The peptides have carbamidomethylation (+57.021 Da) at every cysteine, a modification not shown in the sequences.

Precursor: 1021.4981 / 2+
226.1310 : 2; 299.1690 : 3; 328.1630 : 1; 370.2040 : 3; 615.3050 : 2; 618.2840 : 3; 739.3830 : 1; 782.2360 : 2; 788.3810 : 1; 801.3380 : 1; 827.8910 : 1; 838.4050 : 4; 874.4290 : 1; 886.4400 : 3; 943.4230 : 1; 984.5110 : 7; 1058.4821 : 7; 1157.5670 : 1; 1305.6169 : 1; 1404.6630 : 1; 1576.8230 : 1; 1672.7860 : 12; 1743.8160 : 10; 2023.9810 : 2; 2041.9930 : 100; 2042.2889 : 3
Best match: AGAVAPGDVFVPAGNTGMEPGK
Estimated confidence: highly likely
Elemental formula: C89H140N24O29S
Backbone bonds with an ion: 6 of 21
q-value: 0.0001
Neutral mass: 2040.982 Da
Residues whose order the peaks leave open: A1-V4, G7-F10, P12-T16, G17-K22
Identified fragments:
299.1690 b4
370.2040 b5
615.3050 int(PGDVFV)
618.2840 y6
788.3810 y16^2+
827.8910 y17-18^2+
943.4230 y10-18
984.5110 b11
1058.4821 y11
1157.5670 y12
1672.7860 y17
1743.8160 y18
2041.9930 precursor

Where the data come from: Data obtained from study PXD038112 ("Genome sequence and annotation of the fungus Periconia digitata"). The sample is from Periconia digitata. Recorded for this sample: strain: Y3 (CNCM I-4278); material: mycelium. The proteins had been digested by trypsin. Run on timsTOF Pro.